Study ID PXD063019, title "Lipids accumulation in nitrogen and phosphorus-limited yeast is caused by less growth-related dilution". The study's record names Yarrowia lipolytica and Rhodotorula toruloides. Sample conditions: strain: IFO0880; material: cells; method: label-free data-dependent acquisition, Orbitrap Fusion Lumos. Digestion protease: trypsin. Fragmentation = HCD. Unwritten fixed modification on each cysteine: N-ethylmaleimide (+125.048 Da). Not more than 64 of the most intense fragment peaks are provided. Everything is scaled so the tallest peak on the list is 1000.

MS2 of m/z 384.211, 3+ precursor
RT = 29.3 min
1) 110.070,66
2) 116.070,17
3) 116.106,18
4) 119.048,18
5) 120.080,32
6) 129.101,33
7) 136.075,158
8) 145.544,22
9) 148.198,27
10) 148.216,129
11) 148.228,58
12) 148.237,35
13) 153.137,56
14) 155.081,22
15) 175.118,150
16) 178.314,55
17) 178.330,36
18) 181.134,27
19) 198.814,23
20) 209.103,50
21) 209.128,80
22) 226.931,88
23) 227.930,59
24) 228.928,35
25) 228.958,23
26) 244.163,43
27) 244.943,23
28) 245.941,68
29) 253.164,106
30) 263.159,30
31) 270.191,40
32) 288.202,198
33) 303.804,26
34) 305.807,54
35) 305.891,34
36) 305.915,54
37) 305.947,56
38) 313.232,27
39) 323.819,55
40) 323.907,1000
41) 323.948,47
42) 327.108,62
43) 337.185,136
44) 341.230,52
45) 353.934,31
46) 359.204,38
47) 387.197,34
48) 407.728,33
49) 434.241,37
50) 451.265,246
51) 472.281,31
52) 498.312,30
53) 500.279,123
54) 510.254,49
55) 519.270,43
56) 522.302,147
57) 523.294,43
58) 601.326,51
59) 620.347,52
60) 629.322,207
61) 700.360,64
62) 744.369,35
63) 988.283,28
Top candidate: IRTEEAYLR
Assignment confidence: 0.99
Alternative assignments: none
Chemical formula: C50H83N15O16
Cleavages seen: 7 of 8
Neutral mass: 1149.611 Da
Fragment ions: 451.265 (y3+); 629.322 (b5+); 288.202 (y2+); 136.075 (immonium Y); 175.118 (y1+); 522.302 (y4+); 500.279 (b4+); 253.164 (b2-NH3+); 700.360 (b6+); 601.326 (a5+); 519.270 (y8++); 270.191 (b2+); 434.241 (y3-NH3+); 387.197 (internal-RTE)